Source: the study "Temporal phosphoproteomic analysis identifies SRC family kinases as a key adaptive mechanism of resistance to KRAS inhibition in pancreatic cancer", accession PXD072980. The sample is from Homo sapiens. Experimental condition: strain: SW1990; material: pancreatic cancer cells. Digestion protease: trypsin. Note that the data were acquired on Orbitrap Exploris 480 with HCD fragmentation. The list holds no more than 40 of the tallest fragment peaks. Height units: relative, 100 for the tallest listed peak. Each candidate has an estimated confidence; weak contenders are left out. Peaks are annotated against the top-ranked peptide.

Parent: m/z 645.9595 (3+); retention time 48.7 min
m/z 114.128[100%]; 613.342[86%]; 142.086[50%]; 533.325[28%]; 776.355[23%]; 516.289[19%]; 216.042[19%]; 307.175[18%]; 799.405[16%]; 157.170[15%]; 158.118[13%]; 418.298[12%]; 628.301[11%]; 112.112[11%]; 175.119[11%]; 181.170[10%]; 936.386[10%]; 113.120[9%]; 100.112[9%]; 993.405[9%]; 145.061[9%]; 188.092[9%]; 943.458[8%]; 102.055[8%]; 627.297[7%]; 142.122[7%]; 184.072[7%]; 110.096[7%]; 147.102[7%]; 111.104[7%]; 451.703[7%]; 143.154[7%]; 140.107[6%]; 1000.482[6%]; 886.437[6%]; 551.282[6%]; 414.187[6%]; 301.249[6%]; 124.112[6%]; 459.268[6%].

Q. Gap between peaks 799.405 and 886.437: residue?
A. The gap amounts to 87.032; the matching residue is serine (S) at residue mass 87.032.

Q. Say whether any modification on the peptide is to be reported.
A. Yes: a TMTpro tag on the N-terminus, phosphorylation on Y3 and carbamidomethylation on C4.

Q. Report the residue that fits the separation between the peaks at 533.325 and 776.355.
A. Taking the difference yields 243.030, in agreement with tyrosine (Y) with phosphorylation, residue mass 243.030.

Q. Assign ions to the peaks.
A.
* 175.119 = y1
* 459.268 = y4
* 516.289 = y5
* 613.342 = y6
* 307.175 = y6^2
* 799.405 = y8
* 886.437 = y9
* 943.458 = y10
* 1000.482 = y11
* 418.298 = b1
* 533.325 = b2
* 776.355 = b3
* 936.386 = b4
* 993.405 = b5
* 145.061 = internal GS
* 102.055 = immonium E
* 216.042 = immonium Y(ph)

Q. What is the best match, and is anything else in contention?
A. [TMTpro]-LDY[Phospho]C[Carbamidomethyl]GGSGEPGGVQR - 0.99

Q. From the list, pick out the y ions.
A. y1, y4, y5, y6, y8, y9, y10 and y11.